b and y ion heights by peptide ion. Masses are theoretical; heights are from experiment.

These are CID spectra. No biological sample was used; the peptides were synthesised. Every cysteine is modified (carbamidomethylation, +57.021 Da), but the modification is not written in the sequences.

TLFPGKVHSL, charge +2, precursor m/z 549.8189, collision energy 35
m=215.1390;h=0.230 b2
m=219.1339;h=0.030 y2
m=356.1928;h=0.030 y3
m=362.2074;h=0.190 b3
m=369.2189;h=0.130 y7(2+)
m=440.7556;h=0.060 b8(2+)
m=442.7531;h=1.000 y8(2+)
m=455.2613;h=0.020 y4
m=459.2602;h=0.070 b4
m=484.2716;h=0.130 b9(2+)
m=499.2951;h=0.020 y9(2+)
m=640.3777;h=0.040 y6
m=737.4304;h=0.890 y7
m=743.4450;h=0.020 b7
m=880.5040;h=0.040 b8
m=884.4988;h=0.180 y8

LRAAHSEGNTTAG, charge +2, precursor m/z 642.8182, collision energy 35
m=248.1241;h=0.030 y3
m=270.1924;h=0.030 b2
m=341.2296;h=0.020 b3
m=349.1718;h=0.010 y4
m=412.2667;h=0.110 b4
m=463.2147;h=0.030 y5
m=468.7359;h=0.080 b9(2+)
m=519.2598;h=0.220 b10(2+)
m=520.2361;h=0.110 y6
m=549.3256;h=0.230 b5
m=569.7836;h=0.770 b11(2+)
m=586.2762;h=0.090 y12(2+)
m=605.3022;h=1.000 b12(2+)
m=636.3576;h=0.060 b6
m=736.3108;h=0.130 y8
m=765.4002;h=0.170 b7
m=822.4217;h=0.040 b8
m=873.3697;h=0.090 y9
m=936.4646;h=0.100 b9
m=944.4068;h=0.030 y10
m=1015.4439;h=0.080 y11
m=1037.5123;h=0.030 b10

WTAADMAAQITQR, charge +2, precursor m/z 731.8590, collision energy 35
m=288.1343;h=0.030 b2
m=303.1775;h=0.250 y2
m=359.1714;h=0.020 b3
m=404.2252;h=0.940 y3
m=430.2085;h=0.040 b4
m=459.7449;h=0.170 y8(2+)
m=517.3093;h=0.670 y4
m=545.2354;h=0.050 b5
m=588.2955;h=0.050 y11(2+)
m=638.8193;h=0.120 y12(2+)
m=645.3679;h=0.950 y5
m=676.2759;h=0.170 b6
m=716.4050;h=1.000 y6
m=747.3130;h=0.210 b7
m=787.4421;h=0.560 y7
m=818.3502;h=0.300 b8
m=918.4825;h=0.020 y8
m=946.4088;h=0.260 b9
m=1059.4928;h=0.510 b10
m=1160.5405;h=0.180 b11
m=1175.5837;h=0.030 y11
m=1288.5990;h=0.160 b12

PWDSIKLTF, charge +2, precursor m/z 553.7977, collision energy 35
m=166.0863;h=0.110 y1
m=254.6601;h=0.010 y4(2+)
m=267.1339;h=0.220 y2
m=284.1393;h=0.470 b2
m=380.2180;h=0.040 y3
m=399.1663;h=0.310 b3
m=412.2316;h=0.200 y7(2+)
m=420.7343;h=0.070 b7(2+)
m=471.2582;h=0.480 b8(2+)
m=486.1983;h=0.120 b4
m=505.2713;h=0.030 y8(2+)
m=508.3130;h=0.290 y4
m=599.2824;h=0.170 b5
m=621.3970;h=0.090 y5
m=708.4291;h=0.200 y6
m=727.3774;h=0.120 b6
m=823.4560;h=1.000 y7
m=840.4614;h=0.230 b7
m=941.5091;h=0.260 b8
m=1009.5353;h=0.150 y8